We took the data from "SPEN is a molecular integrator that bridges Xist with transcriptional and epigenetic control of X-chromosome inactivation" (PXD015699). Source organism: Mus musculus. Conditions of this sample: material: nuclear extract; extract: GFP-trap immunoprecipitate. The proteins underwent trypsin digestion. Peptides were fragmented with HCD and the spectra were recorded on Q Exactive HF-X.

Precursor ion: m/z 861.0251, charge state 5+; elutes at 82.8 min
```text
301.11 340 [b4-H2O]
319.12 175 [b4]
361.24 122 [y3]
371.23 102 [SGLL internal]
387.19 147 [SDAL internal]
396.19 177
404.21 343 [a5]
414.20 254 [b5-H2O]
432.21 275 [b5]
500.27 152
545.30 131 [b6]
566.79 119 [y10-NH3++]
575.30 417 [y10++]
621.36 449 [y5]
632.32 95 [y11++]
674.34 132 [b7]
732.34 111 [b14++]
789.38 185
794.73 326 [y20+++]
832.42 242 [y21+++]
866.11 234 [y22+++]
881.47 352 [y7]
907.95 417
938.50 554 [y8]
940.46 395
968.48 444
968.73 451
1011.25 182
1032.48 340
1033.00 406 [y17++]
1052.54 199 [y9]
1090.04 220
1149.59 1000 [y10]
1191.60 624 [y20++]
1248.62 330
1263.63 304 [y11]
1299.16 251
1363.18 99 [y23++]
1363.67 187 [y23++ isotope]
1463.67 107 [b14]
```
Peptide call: SSSGLLEWDSKSDALETLGFLNHYQMKNPNGPYPYTLK
Posterior probability: 90%
Modified residues: none
Chemical formula: C194H290N48O61S
Backbone bonds with an ion: 17 of 37
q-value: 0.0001
Measured neutral mass: 4300.089 Da
Stretches of unproven order: S1-G4, W8-A14, G19-L21, N22-K27, P32-Y33, P34-Y35, T36-K38